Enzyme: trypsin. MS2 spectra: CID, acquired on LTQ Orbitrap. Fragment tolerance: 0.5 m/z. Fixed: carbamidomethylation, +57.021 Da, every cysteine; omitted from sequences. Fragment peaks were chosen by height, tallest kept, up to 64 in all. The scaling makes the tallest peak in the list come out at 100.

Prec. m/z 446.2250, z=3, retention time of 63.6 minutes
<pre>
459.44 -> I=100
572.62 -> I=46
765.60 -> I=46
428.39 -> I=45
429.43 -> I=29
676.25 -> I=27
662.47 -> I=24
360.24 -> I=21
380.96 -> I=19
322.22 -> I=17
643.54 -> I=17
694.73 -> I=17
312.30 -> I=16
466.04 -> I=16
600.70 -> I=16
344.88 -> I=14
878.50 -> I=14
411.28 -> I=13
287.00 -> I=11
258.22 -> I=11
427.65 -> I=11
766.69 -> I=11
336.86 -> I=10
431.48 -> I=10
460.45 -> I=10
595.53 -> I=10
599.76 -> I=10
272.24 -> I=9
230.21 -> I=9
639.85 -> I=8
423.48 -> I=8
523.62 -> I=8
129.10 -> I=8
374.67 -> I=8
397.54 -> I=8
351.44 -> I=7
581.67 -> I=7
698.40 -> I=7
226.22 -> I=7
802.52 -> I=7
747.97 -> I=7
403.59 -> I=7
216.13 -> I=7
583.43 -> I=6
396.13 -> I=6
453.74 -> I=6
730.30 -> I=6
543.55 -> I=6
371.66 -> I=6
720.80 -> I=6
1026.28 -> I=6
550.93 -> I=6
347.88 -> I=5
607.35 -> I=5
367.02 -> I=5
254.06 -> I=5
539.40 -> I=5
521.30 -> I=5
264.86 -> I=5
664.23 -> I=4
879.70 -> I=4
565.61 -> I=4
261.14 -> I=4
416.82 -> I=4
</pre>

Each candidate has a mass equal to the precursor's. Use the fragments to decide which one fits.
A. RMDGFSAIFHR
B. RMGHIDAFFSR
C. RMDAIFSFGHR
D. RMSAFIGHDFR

Answer: A
Totals of matched b and y ions: 15 for A, 5 for B, 5 for C and 2 for D.

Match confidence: 0.99
Marked peaks: y2 at 312.30, y3 at 459.44, y4 at 572.62, y4^2 at 287.00, y5 at 643.54, y5^2 at 322.22, b5 at 607.35, b6^2 at 347.88, b7 at 765.60, b8 at 878.50, b7 M+1 at 766.69, b8 M+1 at 879.70